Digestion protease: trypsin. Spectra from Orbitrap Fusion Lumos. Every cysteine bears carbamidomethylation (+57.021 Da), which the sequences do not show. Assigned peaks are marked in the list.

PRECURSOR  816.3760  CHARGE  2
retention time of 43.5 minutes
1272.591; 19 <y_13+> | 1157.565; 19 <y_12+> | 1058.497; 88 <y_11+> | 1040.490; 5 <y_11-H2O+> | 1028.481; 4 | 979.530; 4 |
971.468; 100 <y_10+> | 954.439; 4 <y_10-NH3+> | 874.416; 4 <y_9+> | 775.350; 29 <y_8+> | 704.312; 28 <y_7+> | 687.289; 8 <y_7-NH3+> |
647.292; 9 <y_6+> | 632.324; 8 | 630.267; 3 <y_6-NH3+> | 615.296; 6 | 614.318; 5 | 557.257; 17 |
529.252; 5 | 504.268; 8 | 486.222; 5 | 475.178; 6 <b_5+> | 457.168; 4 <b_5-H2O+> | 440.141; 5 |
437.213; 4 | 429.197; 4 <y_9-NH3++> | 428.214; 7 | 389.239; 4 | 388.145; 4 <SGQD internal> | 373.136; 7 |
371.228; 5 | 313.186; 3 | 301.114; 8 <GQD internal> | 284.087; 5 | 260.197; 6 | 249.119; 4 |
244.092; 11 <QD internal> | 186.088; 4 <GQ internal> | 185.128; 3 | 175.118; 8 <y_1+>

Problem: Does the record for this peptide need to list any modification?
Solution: No, nothing to report.

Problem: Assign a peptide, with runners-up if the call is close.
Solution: SSGQDVSPVAGPSGACR, firm, 99%

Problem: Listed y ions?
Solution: y1, y6, y7, y8, y9, y10, y11, y12 and y13.

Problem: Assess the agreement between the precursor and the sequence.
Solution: Error +0.3 ppm vs. calculated m/z 816.3757.